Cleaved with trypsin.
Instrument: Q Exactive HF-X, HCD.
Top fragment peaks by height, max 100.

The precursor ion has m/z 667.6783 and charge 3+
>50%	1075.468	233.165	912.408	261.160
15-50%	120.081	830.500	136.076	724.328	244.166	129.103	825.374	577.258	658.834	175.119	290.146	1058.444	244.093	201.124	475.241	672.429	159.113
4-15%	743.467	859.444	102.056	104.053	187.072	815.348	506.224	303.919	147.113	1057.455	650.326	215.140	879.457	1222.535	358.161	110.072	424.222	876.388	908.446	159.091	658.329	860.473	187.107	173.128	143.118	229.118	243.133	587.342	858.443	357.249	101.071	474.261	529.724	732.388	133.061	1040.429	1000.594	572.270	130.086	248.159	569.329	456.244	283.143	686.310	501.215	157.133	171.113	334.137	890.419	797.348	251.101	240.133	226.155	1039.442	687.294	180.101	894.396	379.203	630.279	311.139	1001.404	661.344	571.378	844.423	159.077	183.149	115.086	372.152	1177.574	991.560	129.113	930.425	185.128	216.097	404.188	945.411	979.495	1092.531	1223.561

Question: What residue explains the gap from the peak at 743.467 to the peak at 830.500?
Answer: It works out to 87.033, which fits serine (S) (residue mass 87.032).

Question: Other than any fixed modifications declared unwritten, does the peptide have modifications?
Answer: No, there is none to report.

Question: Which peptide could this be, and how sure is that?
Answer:
1. DQQKDAEGEGLSATTLLPK - very high

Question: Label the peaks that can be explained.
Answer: 101.071 (imm(Q)) | 102.056 (imm(E)) | 129.103 (y1-H2O) | 130.086 (y1-NH3) | 147.113 (y1) | 216.097 (a2) | 226.155 (y2-H2O) | 244.093 (b2) | 244.166 (y2) | 357.249 (y3) | 372.152 (b3) | 501.215 (b9++) | 529.724 (b10++) | 571.378 (y5) | 577.258 (b11-H2O++) | 672.429 (y6) | 686.310 (b6) | 743.467 (y7) | 797.348 (b7-H2O) | 815.348 (b7) | 830.500 (y8) | 879.457 (y17++) | 1000.594 (y10) | 1001.404 (b9) | 1040.429 (b10-H2O) | 1058.444 (b10)
Likely co-fragmented peptide: LFYSTFATDDR (2+), giving 175.119 (y1) | 261.160 (b2) | 290.146 (y2) | 424.222 (b3) | 506.224 (y4) | 724.328 (y6) | 825.374 (y7) | 912.408 (y8) | 1075.468 (y9) | 1222.535 (y10)